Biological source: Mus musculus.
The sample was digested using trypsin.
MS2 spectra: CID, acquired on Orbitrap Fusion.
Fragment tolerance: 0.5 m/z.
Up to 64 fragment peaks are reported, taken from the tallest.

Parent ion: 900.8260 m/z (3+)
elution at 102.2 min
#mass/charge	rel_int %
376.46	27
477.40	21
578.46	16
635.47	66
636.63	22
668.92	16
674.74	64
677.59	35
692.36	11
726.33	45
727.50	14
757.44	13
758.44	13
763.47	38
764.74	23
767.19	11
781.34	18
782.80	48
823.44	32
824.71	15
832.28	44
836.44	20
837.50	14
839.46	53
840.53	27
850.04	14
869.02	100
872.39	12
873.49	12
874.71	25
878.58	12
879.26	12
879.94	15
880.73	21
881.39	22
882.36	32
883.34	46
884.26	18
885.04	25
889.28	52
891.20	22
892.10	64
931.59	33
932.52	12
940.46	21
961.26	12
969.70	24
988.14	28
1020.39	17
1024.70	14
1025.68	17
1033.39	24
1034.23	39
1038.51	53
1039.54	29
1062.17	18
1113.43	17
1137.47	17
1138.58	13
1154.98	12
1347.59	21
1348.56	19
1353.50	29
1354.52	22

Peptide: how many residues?
It contains 22 residues.

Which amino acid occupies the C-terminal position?
K, that is, lysine.

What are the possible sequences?
  RNENLVITGNNQPIVFQQGTTK[TMT6plex] | 0.99

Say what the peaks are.
376.46 -> y1, 477.40 -> y2, 578.46 -> y3, 635.47 -> y4, 636.63 -> y4 M+1, 677.59 -> b12²⁺, 726.33 -> b6, 727.50 -> b6 M+1, 763.47 -> y5, 782.80 -> b14²⁺, 832.28 -> b15²⁺, 839.46 -> b7, 840.53 -> b7 M+1, 881.39 -> y14²⁺, 931.59 -> y15²⁺, 940.46 -> b8, 969.70 -> b17²⁺, 988.14 -> y16²⁺, 1024.70 -> b18-H2O²⁺, 1033.39 -> b18²⁺, 1038.51 -> y7, 1039.54 -> y7 M+1, 1062.17 -> b19²⁺, 1137.47 -> y8, 1138.58 -> y8 M+1, 1347.59 -> y10, 1348.56 -> y10 M+1, 1353.50 -> b12, 1354.52 -> b12 M+1